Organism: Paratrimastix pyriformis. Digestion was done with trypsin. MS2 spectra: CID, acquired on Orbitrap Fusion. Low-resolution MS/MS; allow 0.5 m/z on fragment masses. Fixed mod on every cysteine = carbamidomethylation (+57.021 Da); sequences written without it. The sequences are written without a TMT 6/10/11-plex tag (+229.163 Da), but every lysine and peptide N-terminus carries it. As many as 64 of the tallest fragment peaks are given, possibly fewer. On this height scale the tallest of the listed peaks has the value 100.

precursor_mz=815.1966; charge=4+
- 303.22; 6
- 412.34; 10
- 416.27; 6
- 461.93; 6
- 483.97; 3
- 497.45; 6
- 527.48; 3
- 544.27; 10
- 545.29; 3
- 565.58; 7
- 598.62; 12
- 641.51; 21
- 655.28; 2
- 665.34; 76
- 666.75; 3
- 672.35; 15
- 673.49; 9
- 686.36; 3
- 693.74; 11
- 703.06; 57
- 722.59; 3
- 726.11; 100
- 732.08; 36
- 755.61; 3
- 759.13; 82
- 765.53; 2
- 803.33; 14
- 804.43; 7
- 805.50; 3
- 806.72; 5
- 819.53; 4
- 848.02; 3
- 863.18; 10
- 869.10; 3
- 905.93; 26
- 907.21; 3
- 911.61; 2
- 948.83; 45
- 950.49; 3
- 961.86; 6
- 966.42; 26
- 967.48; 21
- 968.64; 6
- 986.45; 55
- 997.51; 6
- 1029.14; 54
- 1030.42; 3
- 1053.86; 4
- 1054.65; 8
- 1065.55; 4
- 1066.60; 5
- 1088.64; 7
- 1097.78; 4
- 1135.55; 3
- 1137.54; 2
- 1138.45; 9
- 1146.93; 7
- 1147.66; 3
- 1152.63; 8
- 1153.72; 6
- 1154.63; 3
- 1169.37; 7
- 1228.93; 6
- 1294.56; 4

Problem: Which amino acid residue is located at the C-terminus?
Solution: That is arginine (R).

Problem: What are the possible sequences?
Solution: DVLEHVALDKDVEALSVYMQQLQR [very strong, 99%]

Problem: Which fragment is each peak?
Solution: 665.34 is b14^3+ | 703.06 is b15^3+ | 732.08 is b16^3+ | 966.42 is y7 | 641.51 is b13^3+ | 672.35 is y5 | 803.33 is y6 | 598.62 is b12^3+ | 412.34 is b5^2+ | 544.27 is y4 | 863.18 is b19^3+ | 1152.63 is y9 | 804.43 is y6 13C | 1153.72 is y9 13C | 303.22 is y2 | 1065.55 is y8 | 545.29 is y4 13C | 686.36 is b4 | 1135.55 is y9-NH3 | 655.28 is y5-NH3

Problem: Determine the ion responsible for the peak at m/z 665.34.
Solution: m/z: 665.34 | Ion: b14^3+ | Description: the first 14 residues (DVLEHVALDKDVEA), charge 3+

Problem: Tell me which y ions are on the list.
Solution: y2, y4, y5, y6, y7, y8 and y9.